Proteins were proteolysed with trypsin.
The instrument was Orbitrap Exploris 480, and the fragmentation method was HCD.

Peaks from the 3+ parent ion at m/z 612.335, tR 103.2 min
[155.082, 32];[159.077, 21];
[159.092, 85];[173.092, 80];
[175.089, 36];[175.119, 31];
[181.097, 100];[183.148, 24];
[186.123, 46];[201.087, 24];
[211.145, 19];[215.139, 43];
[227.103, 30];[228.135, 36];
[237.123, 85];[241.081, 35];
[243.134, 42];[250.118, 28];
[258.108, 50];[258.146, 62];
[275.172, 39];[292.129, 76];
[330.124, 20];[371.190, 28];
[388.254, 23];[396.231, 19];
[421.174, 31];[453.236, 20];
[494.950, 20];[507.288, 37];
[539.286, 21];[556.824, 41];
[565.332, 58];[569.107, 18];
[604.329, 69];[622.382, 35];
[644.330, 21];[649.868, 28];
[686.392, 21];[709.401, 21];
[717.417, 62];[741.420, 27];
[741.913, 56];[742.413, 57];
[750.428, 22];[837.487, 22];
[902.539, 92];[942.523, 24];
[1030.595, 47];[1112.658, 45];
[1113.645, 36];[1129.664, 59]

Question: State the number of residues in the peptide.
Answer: 15 residues in total.

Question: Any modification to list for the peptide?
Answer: Yes, list carbamidomethylation on K9.

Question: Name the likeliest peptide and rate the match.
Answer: ATYQEIVQK(cam)ISELQK
Estimated probability: 90%
Close rivals: none

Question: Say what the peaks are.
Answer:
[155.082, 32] b2-H2O;[159.077, 21] unassigned;
[159.092, 85] unassigned;[173.092, 80] b2;
[175.089, 36] unassigned;[175.119, 31] unassigned;
[181.097, 100] unassigned;[183.148, 24] unassigned;
[186.123, 46] unassigned;[201.087, 24] unassigned;
[211.145, 19] unassigned;[215.139, 43] unassigned;
[227.103, 30] unassigned;[228.135, 36] unassigned;
[237.123, 85] unassigned;[241.081, 35] unassigned;
[243.134, 42] unassigned;[250.118, 28] unassigned;
[258.108, 50] unassigned;[258.146, 62] y2-NH3;
[275.172, 39] y2;[292.129, 76] unassigned;
[330.124, 20] unassigned;[371.190, 28] unassigned;
[388.254, 23] y3;[396.231, 19] unassigned;
[421.174, 31] int. YQE;[453.236, 20] unassigned;
[494.950, 20] unassigned;[507.288, 37] y8-NH3++;
[539.286, 21] unassigned;[556.824, 41] y9-NH3++;
[565.332, 58] y9++;[569.107, 18] unassigned;
[604.329, 69] y5;[622.382, 35] unassigned;
[644.330, 21] unassigned;[649.868, 28] unassigned;
[686.392, 21] y11++;[709.401, 21] unassigned;
[717.417, 62] y6;[741.420, 27] y12-H2O++;
[741.913, 56] y12-NH3++;[742.413, 57] y12-NH3++ isotope;
[750.428, 22] y12++;[837.487, 22] unassigned;
[902.539, 92] y7;[942.523, 24] unassigned;
[1030.595, 47] y8;[1112.658, 45] unassigned;
[1113.645, 36] unassigned;[1129.664, 59] y9

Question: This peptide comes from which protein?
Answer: Histone-like nucleoid-structuring protein HNS-like: transcriptional regulator (stpA, Q1LH27), residues 2 to 16.